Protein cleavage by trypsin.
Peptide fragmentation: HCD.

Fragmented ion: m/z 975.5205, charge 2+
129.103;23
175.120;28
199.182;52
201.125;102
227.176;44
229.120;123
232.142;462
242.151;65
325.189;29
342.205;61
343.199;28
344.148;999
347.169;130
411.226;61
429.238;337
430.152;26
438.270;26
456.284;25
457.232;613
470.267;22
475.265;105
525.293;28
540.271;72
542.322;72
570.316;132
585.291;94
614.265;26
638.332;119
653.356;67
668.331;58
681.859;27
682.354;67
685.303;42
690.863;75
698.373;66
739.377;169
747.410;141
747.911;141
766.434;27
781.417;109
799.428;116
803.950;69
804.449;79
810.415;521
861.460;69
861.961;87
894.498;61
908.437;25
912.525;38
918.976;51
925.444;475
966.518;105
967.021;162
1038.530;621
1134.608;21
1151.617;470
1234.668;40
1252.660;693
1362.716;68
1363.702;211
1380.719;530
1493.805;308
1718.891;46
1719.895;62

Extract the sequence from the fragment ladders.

The precursor sits at m/z 975.5205 with charge 2+, so the neutral mass is 1949.026 Da.

Stepping through the y ions from the C-terminus, beginning from water plus a proton (19.018):
y1 175.120: +156.102 = R
y2 232.142: +57.022 = G
y3 347.169: +115.027 = D
y4 475.265: +128.096 = K
y5 638.332: +163.067 = Y
y6 739.377: +101.045 = T
y7 810.415: +71.038 = A
y8 925.444: +115.029 = D
y9 1038.530: +113.086 = L/I
y10 1151.617: +113.087 = L/I
y11 1252.660: +101.043 = T
y12 1380.719: +128.059 = Q
y13 1493.805: +113.086 = L/I
From the final y ion to the full peptide (MH+): 456.23 = a stretch that the mass alone does not identify

b series, read from the N-terminus, starting from a proton (1.007):
b2 229.120: +228.113 = a gap that may be D + L/I, or E + V, or M + P (this step gives no order)
b3 344.148: +115.028 = D
b4 457.232: +113.084 = L/I
b5 570.316: +113.084 = L/I
b6 698.373: +128.057 = Q
b7 799.428: +101.055 = T
b? 1718.891: +919.463 = a stretch that the mass alone does not identify
The gap from the last b ion to the whole peptide (MH+, less water) is 213.13, which corresponds to a gap that may be G + R (this step gives no order)

These singly charged ions give only part of the sequence: [gap 228.113]DLLQTLLDATYKDGR. Any L could be I.

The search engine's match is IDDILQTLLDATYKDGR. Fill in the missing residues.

ID accounts for the 228.113 gap (calc. 228.111).
Its calculated mass is 1949.011 Da, and the precursor gives 1949.026.

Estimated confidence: almost certain
What each peak is:
175.12 → y1
199.18 → int(IL-CO)
201.13 → a2
227.18 → int(IL)
229.12 → b2
232.14 → y2
242.15 → int(LQ)
325.19 → int(LQT-H2O)
342.21 → int(DIL)
343.20 → int(LQT)
344.15 → b3
347.17 → y3
429.24 → a4
456.28 → int(ILQT)
457.23 → b4
470.27 → int(DILQ)
475.27 → y4
542.32 → a5
570.32 → b5
638.33 → y5
681.86 → y12-H2O^2
682.35 → y12-NH3^2
690.86 → y12^2
698.37 → b6
739.38 → y6
747.41 → y13^2
747.91 → y13^2 M+1
781.42 → b7-H2O
799.43 → b7
803.95 → y14^2
804.45 → y14^2 M+1
810.42 → y7
861.46 → y15^2
861.96 → y15^2 M+1
894.50 → b8-H2O
918.98 → y16^2
925.44 → y8
966.52 → precursor-H2O^2
967.02 → precursor-H2O^2 M+1
1038.53 → y9
1151.62 → y10
1252.66 → y11
1362.72 → y12-H2O
1363.70 → y12-NH3
1380.72 → y12
1493.81 → y13
1718.89 → b15
1719.90 → b15 M+1